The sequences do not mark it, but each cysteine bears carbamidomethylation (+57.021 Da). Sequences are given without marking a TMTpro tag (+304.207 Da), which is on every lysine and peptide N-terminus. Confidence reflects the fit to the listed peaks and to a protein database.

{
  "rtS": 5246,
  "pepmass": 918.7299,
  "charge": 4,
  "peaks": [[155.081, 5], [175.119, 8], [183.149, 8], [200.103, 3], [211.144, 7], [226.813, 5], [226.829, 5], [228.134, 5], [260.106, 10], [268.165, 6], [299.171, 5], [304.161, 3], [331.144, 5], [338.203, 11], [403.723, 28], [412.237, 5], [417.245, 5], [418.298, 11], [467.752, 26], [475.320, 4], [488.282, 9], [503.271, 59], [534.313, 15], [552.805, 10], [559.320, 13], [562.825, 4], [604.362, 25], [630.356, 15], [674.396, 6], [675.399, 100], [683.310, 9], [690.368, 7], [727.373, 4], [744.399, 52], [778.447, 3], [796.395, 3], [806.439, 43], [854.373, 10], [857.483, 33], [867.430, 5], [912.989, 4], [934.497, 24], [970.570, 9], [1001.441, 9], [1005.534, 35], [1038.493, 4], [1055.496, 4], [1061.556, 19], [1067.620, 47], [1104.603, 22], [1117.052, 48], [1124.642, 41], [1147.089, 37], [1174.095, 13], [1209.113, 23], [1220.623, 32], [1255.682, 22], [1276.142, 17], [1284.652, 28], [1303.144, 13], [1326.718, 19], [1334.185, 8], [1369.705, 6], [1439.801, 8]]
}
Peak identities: internal-GP 155.081; y1 175.119; internal-PL-28 183.149; internal-QA 200.103; internal-PL 211.144; internal-VQ 228.134; internal-MQ 260.106; internal-GPL 268.165; internal-QAV 299.171; y2 304.161; internal-AMQ 331.144; y3 417.245; b1 418.298; b2 475.320; y4 488.282; y10^2+ 534.313; y5 559.320; y11^2+ 562.825; b3 604.362; y6 630.356; b4 675.399; internal-PAERND 683.310; y7-17 727.373; y7 744.399; a5 778.447; b5 806.439; y8 857.483; y17^2+ 912.989; b6 934.497; y9 970.570; b7 1005.534; y20^2+ 1061.556; y10 1067.620; b8 1104.603; b18^2+ 1117.052; y11 1124.642; y22^2+ 1147.089; b20^2+ 1209.113; y23^2+ 1220.623; y12 1255.682; y24-17^2+ 1276.142; y24^2+ 1284.652; b22^2+ 1303.144; y13 1326.718; y25^2+ 1334.185; y26^2+ 1369.705; y14 1439.801
Top candidate: LGEAMQAVQFGNPAERNDIAMGPLINAAALER - 0.99
Theoretical neutral mass: 3670.8884 Da; Error: +0.6 ppm; Explained intensity: 80%; Bonds covered: 26 of 31; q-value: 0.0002

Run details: Digestion was done with trypsin. Measured on Orbitrap Fusion Lumos.